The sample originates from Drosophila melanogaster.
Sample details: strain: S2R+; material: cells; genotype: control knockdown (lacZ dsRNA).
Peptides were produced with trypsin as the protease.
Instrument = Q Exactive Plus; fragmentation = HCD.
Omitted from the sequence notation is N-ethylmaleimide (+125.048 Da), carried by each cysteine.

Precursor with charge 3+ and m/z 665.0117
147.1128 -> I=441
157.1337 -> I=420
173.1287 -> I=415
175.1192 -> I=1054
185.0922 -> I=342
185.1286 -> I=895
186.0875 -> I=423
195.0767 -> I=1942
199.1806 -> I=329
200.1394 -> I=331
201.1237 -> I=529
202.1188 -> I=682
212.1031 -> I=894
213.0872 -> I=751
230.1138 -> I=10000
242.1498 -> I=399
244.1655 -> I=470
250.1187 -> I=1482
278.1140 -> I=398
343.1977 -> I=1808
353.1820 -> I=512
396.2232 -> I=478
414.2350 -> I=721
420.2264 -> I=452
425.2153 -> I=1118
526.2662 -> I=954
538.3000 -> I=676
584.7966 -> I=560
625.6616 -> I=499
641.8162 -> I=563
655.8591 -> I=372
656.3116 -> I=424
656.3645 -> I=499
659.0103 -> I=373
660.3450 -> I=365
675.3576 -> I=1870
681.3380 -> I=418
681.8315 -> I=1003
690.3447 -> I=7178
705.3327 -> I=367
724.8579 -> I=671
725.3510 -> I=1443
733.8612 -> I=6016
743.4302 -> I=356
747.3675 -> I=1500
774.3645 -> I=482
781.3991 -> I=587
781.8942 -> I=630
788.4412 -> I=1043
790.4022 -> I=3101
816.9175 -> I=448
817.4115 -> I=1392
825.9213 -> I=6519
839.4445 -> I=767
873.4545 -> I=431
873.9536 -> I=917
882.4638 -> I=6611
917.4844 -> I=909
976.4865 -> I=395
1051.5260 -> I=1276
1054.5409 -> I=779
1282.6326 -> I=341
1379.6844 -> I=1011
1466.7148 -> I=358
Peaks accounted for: 175.1192 is y1, 425.2153 is y3, 538.3000 is y4, 675.3576 is y5, 788.4412 is y6, 917.4844 is y7, 1054.5409 is y8, 584.7966 is y9 2+, 1282.6326 is y10, 641.8162 is y10 2+, 1379.6844 is y11, 690.3447 is y11 2+, 1466.7148 is y12, 733.8612 is y12 2+, 790.4022 is y13 2+, 825.9213 is y14 2+, 882.4638 is y15 2+, 230.1138 is b2, 343.1977 is b3, 414.2350 is b4, 681.3380 is y11-H2O 2+, 681.8315 is y11-NH3 2+, 724.8579 is y12-H2O 2+, 725.3510 is y12-NH3 2+, 781.3991 is y13-H2O 2+, 781.8942 is y13-NH3 2+, 816.9175 is y14-H2O 2+, 817.4115 is y14-NH3 2+, 873.4545 is y15-H2O 2+, 873.9536 is y15-NH3 2+, 212.1031 is b2-H2O, 213.0872 is b2-NH3, 396.2232 is b4-H2O, 202.1188 is a2, 659.0103 is prec-H2O 3+, 157.1337 is int(IA-CO), 173.1287 is int(LS-CO), 185.0922 is int(SP), 185.1286 is int(IA), 201.1237 is int(LS), 242.1498 is int(QI), 705.3327 is int(PNNHEI)
Match: TQIALSPNNHEIHIYSR - high, 99%
Mods: none; Chemical formula: C87H137N27O27; Precursor mass error: -2.2 ppm; Share of listed intensity explained: 82%; Bonds covered: 14 of 16; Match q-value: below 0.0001; From protein: Actin-related protein 2/3 complex subunit (Arpc1, O97182); Residues: 24-40; Organism: Drosophila melanogaster